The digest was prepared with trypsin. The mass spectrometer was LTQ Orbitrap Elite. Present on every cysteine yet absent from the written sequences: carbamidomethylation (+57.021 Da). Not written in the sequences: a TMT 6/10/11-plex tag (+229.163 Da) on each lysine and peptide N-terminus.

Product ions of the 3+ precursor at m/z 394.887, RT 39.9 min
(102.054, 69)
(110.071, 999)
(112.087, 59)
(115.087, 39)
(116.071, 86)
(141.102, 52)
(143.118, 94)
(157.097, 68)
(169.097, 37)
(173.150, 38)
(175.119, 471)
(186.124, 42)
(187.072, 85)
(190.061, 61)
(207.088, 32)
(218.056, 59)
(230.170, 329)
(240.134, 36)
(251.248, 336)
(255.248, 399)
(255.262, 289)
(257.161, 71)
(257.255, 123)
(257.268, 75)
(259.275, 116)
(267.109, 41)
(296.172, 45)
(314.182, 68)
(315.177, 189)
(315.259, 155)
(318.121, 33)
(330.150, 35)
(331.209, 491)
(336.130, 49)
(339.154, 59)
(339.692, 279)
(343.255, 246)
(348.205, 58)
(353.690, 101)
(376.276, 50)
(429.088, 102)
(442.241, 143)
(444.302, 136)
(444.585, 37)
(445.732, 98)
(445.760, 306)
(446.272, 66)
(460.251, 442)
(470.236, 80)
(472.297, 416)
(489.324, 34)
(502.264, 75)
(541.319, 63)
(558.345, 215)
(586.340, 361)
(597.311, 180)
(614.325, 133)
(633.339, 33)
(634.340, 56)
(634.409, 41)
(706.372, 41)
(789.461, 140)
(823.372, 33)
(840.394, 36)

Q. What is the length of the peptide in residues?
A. It has 8 residues.

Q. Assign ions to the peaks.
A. y1 +R at 175.12 | y3 +GV at 331.21 | y4 +E at 460.25 | y5 +H at 597.31 | y7 +EN at 840.39 | b1 +L at 343.26 | b2 +E at 472.30 | b3 +N at 586.34 | y2-NH3 at 257.16 | y3-NH3 at 314.18 | y4-H2O at 442.24 | y7-NH3 at 823.37 | b4-NH3 at 706.37 | b4-NH3^2 at 353.69 | a1 at 315.26 | a2 at 444.30 | a3 at 558.35 | GV internal at 157.10 | EG internal at 187.07 | HE internal at 267.11 | immonium E at 102.05 | immonium H at 110.07 | immonium R-NH3 at 112.09 | tag ion at 230.17

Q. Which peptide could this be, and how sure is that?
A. LENHEGVR
Match confidence: very strong

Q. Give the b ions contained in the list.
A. b1, b2 and b3.

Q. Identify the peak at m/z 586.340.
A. The peak at m/z 586.340 is assigned to b3, which represents the first 3 residues (LEN), charge 1+.

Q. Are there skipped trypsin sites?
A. No.

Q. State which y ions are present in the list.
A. y1, y3, y4, y5 and y7.